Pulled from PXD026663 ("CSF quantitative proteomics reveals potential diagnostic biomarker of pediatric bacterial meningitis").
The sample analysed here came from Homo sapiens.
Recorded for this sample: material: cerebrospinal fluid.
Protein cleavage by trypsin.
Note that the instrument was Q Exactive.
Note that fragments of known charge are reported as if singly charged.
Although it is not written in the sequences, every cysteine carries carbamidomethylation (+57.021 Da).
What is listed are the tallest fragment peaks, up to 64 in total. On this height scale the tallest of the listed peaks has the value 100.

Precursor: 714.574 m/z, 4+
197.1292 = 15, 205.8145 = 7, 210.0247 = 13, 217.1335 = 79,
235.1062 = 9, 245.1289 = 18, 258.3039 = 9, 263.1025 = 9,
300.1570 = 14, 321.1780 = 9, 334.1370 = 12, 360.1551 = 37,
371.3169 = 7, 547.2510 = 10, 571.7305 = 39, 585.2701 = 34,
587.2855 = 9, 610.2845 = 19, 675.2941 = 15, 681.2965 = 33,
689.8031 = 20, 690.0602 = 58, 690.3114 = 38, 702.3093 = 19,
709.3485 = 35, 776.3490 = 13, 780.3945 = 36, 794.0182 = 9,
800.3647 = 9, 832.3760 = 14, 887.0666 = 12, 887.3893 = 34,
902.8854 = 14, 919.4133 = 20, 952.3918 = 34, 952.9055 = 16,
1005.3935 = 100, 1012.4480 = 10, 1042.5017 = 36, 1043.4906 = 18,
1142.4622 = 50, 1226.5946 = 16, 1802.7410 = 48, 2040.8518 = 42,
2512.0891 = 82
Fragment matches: y6 at 587.2855; y7 at 702.3093; y10 at 1005.3935; y11 at 1142.4622; y11++ at 571.7305; y18 at 1802.7410; y19++ at 952.3918; y20 at 2040.8518; y25 at 2512.0891; y26+++ at 887.0666; y27+++ at 919.4133; b2 at 197.1292; internal PFD at 360.1551
Rank 1: VPFDAATLHTSTAMAAQHGMDDD[-18.0106]GTGQK [very low]; alternatively VPFDAATLHTSTAMAAQHGMDD[-18.0106]DGTGQK [very low]
Positional isomers that this scan does not fully resolve.
Neutral mass: 2854.267 Da